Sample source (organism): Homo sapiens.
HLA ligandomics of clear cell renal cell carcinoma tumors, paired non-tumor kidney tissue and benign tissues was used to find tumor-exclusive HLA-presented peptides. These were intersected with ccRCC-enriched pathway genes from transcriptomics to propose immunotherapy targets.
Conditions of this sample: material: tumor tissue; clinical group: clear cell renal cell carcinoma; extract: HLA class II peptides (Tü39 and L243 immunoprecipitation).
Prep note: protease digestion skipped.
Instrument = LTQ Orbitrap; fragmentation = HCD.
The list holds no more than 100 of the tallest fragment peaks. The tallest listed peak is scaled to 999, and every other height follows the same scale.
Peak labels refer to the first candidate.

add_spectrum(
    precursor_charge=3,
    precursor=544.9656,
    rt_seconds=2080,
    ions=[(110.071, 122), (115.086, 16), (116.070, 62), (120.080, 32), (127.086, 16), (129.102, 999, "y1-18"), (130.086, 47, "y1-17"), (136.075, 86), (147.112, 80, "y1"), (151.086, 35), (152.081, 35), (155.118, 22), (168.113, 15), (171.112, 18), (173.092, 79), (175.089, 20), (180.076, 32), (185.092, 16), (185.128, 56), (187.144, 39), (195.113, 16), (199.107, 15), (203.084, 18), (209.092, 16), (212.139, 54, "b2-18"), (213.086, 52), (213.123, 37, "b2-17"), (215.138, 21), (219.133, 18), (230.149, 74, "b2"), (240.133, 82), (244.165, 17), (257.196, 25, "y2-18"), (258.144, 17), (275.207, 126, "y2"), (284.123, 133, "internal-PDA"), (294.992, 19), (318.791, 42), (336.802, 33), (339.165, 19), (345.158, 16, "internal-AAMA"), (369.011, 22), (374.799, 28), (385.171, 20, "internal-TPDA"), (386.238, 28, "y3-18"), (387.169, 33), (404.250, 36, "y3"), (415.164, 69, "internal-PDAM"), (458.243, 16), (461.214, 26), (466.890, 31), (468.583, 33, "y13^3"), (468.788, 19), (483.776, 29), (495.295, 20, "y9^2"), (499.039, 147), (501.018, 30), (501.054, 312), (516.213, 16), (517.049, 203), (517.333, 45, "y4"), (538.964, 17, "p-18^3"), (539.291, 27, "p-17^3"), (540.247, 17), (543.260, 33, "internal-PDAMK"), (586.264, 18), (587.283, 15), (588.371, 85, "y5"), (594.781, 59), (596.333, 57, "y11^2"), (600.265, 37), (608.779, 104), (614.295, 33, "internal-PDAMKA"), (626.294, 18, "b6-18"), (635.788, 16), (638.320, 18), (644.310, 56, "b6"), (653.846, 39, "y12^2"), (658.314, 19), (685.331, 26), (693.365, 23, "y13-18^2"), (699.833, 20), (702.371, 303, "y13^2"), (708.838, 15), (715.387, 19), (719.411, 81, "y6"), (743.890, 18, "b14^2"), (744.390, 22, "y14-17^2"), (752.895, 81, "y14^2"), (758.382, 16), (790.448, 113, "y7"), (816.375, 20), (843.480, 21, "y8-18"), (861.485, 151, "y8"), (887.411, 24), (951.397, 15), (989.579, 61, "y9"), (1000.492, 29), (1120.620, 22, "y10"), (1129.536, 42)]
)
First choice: KTPDAMKAAMALEKK (99%)
Formula: C70H125N19O21S2
Backbone bonds with an ion: 14 of 14
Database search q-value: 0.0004
Protein: Ferritin light chain (FTL, P02792)
Protein positions: 92-106
Organism: Homo sapiens
Precursor neutral mass: 1631.875 Da
Stretches of unproven order: none